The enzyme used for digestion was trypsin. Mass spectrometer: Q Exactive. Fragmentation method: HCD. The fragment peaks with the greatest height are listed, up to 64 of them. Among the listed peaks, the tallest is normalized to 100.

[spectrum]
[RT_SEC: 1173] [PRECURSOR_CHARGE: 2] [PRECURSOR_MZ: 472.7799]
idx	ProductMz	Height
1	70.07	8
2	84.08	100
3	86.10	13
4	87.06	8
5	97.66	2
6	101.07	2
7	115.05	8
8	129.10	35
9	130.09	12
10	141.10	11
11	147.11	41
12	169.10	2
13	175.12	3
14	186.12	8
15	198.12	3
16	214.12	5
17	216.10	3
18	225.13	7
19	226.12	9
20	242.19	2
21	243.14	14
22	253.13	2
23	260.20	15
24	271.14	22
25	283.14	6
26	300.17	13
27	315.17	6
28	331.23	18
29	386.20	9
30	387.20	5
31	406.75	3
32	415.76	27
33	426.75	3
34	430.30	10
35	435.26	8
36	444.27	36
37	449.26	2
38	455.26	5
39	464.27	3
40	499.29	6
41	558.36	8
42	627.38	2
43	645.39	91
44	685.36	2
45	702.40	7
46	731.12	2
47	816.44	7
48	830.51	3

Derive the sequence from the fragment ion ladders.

Charge 2+ and m/z 472.7799 put the neutral mass of the precursor at 943.545 Da.

y ladder from the C-terminus, baseline water + proton = 19.018:
y1 147.11: +128.09 = K
y2 260.20: +113.09 = L/I
y3 331.23: +71.03 = A
y4 430.30: +99.07 = V
y5 558.36: +128.06 = Q
y6 645.39: +87.03 = S
MH+ exceeds the last y ion by 299.16, corresponding to a mass that would fit L/I + W

b ions, from the N-terminus, starting at a proton (1.007):
b2 300.17: +299.16 = a mass that would fit L/I + W
b3 387.20: +87.03 = S
b ion 685.36: +298.16 = an unassigned stretch
Spacing between the final b ion and MH+ minus water: 241.18 = a mass that would fit K + L/I

Together the steps give (299.16 Da)SQVALK, with each open stretch written as its mass. Mass does not tell L from I, so L stands for either.

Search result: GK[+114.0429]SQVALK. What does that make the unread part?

- GK[+114.0429]: calculated 299.159, observed 299.16
Peptide mass: 943.545 Da (calculated).

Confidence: near certain
Fragment matches: 147.11 is y1; 260.20 is y2; 331.23 is y3; 430.30 is y4; 558.36 is y5; 645.39 is y6; 444.27 is y7^2; 300.17 is b2; 387.20 is b3; 685.36 is b6; 129.10 is y1-H2O; 130.09 is y1-NH3; 242.19 is y2-H2O; 627.38 is y6-H2O; 435.26 is y7-H2O^2; 283.14 is b2-NH3; 464.27 is parent-NH3^2; 216.10 is int. SQ; 315.17 is int. SQV; 386.20 is int. SQVA; 84.08 is imm. K-NH3; 86.10 is imm. L/I; 101.07 is imm. Q